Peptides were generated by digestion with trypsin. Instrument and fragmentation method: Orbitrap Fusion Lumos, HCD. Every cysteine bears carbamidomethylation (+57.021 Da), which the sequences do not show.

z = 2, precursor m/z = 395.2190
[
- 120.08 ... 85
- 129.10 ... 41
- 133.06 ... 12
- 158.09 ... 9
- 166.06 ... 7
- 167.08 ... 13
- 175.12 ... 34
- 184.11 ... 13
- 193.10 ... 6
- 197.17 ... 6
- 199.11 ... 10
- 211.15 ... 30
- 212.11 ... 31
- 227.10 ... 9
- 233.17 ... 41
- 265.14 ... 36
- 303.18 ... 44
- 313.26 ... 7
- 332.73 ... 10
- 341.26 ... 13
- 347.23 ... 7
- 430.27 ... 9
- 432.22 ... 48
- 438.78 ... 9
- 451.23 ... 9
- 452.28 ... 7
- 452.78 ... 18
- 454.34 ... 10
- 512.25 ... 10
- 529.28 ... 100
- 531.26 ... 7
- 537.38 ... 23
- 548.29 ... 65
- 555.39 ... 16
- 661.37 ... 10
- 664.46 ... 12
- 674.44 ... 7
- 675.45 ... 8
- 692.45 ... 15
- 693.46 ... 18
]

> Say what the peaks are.
529.28 is y5, 120.08 is F immonium, 432.22 is y4, 303.18 is y3, 233.17 is a2, 265.14 is y5++, 175.12 is y1, 199.11 is internal PE-CO, 512.25 is y5-NH3, 158.09 is y1-NH3, 227.10 is internal PE

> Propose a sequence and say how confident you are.
LFPEGAR - fairly high

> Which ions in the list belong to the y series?
y1, y3, y4 and y5.

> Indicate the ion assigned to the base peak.
Assignment for m/z 529.28: y5, i.e. the last 5 residues (PEGAR), charge 1+.